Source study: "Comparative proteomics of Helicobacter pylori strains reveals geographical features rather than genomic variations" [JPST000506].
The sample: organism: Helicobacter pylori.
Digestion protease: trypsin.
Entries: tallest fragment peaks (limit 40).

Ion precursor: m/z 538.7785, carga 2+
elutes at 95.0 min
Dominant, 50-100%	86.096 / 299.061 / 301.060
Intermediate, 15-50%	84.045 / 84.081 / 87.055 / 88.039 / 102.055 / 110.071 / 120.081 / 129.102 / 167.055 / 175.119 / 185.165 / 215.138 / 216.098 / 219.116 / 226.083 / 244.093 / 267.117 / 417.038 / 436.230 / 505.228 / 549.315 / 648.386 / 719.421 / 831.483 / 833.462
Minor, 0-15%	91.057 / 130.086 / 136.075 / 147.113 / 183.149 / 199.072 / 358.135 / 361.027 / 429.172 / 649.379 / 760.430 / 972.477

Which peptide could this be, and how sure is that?
NENAVLFNR
Certainty: near certain
Other candidates: none

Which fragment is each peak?
84.045 -> immonium E-18; 86.096 -> immonium L/I; 87.055 -> a1; 102.055 -> immonium E; 120.081 -> immonium F; 175.119 -> y1; 216.098 -> a2; 226.083 -> b2-18; 244.093 -> b2; 358.135 -> b3; 429.172 -> b4; 436.230 -> y3; 549.315 -> y4; 648.386 -> y5; 719.421 -> y6; 833.462 -> y7

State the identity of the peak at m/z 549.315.
m/z 549.315 is identified as y4, representing the last 4 residues (LFNR), charge 1+.

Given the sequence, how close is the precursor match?
A theoretical m/z of 538.7778 puts the error at +1.3 ppm.

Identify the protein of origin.
Uncharacterized protein (B0X41_04690, A0AB36KD79, Helicobacter pylori), residues 104 to 112; the same sequence is also encoded elsewhere (other genes: 22).

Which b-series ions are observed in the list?
b2, b3 and b4.